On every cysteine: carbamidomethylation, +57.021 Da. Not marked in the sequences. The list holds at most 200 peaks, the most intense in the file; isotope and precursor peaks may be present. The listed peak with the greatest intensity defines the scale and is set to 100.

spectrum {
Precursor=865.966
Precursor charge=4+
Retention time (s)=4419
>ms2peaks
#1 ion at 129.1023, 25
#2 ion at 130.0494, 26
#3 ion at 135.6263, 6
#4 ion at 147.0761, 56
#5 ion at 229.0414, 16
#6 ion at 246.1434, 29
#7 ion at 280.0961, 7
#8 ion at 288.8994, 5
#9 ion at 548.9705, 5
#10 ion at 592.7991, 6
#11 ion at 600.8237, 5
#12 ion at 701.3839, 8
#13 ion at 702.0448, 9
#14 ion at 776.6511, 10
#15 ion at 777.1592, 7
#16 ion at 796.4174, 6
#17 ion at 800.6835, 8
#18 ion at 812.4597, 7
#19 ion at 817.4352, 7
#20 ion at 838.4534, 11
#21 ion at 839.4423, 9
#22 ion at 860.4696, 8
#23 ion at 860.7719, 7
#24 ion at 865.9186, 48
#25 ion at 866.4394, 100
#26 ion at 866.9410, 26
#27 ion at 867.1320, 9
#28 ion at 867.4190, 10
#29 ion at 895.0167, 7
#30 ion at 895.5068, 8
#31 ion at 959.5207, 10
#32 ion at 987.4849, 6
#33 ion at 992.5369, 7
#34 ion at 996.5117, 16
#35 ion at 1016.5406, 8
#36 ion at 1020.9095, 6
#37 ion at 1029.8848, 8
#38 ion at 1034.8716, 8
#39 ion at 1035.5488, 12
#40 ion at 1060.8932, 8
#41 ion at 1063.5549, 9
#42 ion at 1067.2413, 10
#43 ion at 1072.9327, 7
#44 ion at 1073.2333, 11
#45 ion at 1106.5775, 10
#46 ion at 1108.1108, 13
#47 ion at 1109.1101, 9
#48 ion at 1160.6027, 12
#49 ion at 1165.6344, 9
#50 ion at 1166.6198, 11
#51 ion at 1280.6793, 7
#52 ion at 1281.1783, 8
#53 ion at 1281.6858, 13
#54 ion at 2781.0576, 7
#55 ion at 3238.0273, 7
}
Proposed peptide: KLAQLEEAKQASIQHIQNAIDTEKSQQALVQ [0.90]
Calculated monoisotopic mass: 3459.8322 Da
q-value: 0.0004
Organism: Homo sapiens
Observed mass: 3459.835 Da
Peak labels:
130.0494  y1-NH3
147.0761  y1
246.1434  y2
701.3839  b19 3+
812.4597  b7
817.4352  y22 3+
838.4534  b15 2+
895.0167  b16 2+
1034.8716  b28 3+
1108.1108  b20 2+
1165.6344  b21 2+
1280.6793  b23 2+
1281.1783  b23 2+ M+1
1281.6858  b23 2+ M+2

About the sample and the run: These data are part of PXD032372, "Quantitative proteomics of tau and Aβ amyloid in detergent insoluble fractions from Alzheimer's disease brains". The specimen is from Homo sapiens. Recorded for this sample: material: frontal cortex; clinical group: Alzheimer's disease. The peptides result from digestion with Lys-N. Acquisition: HCD on Orbitrap Eclipse.